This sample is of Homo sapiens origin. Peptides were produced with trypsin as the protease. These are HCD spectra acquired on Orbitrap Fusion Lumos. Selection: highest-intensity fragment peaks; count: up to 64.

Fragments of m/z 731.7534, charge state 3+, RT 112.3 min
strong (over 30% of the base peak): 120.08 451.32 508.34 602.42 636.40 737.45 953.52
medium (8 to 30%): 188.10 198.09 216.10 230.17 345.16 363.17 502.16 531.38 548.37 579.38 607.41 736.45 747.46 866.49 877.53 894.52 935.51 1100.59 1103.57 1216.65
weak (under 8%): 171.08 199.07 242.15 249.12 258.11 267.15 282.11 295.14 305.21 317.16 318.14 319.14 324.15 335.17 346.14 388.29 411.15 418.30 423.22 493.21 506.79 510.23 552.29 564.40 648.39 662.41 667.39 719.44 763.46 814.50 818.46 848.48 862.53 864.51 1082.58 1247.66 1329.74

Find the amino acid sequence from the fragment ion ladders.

The neutral mass of the precursor (m/z 731.7534, 3+) is 2192.238 Da.

From a start of water plus a proton (19.018), the y ions read from the C-terminal end:
y1 451.32: +432.30 = K(+304.21)
y2 508.34: +57.02 = G
y3 607.41: +99.07 = V
y4 736.45: +129.04 = E
y5 864.51: +128.06 = Q
From the end of the y ladder to the whole peptide (MH+): 1328.74 = residues not identified by this step

b series read N-terminus first; origin at a proton (1.007):
b1 418.30: +417.29 = L/I with the terminal +304.21
b2 531.38: +113.08 = L/I
b3 602.42: +71.04 = A
b5 814.50: +212.08 = a gap, perhaps D + P
b7 1103.57: +289.07 = a gap, perhaps C(+57.02) + E
b8 1216.65: +113.08 = L/I
b9 1329.74: +113.09 = L/I

Reading, N- to C-terminus: (tmtpro)-LLA<gap 212.08><gap 289.07>LLQEVGK(tmtpro) (unresolved stretches are given as masses). I and L are not distinguished.

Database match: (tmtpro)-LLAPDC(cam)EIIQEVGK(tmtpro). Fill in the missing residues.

Gap 212.08 -> PD (212.080)
Gap 289.07 -> C(cam)E (289.073)
Peptide mass: 2192.237 Da (calculated).

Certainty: near certain, 99%
Peak identities: 508.34 = y2, 602.42 = b3, 451.32 = y1, 1103.57 = b7, 607.41 = y3, 736.45 = y4, 1216.65 = b8, 531.38 = b2, 502.16 = internal-PDC(cam)E, 814.50 = b5, 305.21 = tag ion, 418.30 = b1, 864.51 = y5, 1329.74 = b9